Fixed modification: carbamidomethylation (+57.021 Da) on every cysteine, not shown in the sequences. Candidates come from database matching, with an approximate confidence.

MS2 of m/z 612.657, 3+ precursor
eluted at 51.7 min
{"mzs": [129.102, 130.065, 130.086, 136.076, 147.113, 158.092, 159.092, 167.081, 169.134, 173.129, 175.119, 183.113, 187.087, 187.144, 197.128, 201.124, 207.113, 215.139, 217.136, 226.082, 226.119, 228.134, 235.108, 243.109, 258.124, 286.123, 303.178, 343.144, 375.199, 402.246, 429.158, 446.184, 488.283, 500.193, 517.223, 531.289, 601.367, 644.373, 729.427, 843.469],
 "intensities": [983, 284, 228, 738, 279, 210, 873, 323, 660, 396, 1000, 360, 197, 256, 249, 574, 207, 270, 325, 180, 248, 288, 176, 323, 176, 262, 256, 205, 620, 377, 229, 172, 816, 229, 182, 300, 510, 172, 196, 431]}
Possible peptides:
  QMWAYITVNQLLAER [99%]
Mods: none | Elemental formula: C83H130N22O23S | Theoretical neutral mass: 1834.9400 Da | Share of listed intensity explained: 62% | Order taken from the database: Q1-W3, Y5-V8, A13-E14
Fragment assignments: imm Y 136.076; y1-NH3 158.092; imm W 159.092; internal TV-CO 173.129; y1 175.119; internal TV-H2O 183.113; internal IT-CO 187.144; internal IT-H2O 197.128; internal TV 201.124; internal AY-CO 207.113; internal IT 215.139; internal AY 235.108; internal NQ 243.109; internal WA 258.124; y3 375.199; b3-NH3 429.158; b3 446.184; y4 488.283; b4-NH3 500.193; b4 517.223; y5 601.367; y6 729.427; y7 843.469

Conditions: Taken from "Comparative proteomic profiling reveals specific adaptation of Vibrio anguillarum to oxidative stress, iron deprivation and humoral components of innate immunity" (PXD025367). The study examines how the fish pathogen Vibrio anguillarum adapts its proteome to conditions mimicking vibriosis: growth phase, oxidative stress, iron limitation and exposure to salmon serum (complement). Cell pellets and secretomes were profiled by label-free proteomics. Sample details: organism: Vibrio anguillarum. Digestion: trypsin. The measurements used Q Exactive as the mass spectrometer and HCD for fragmentation.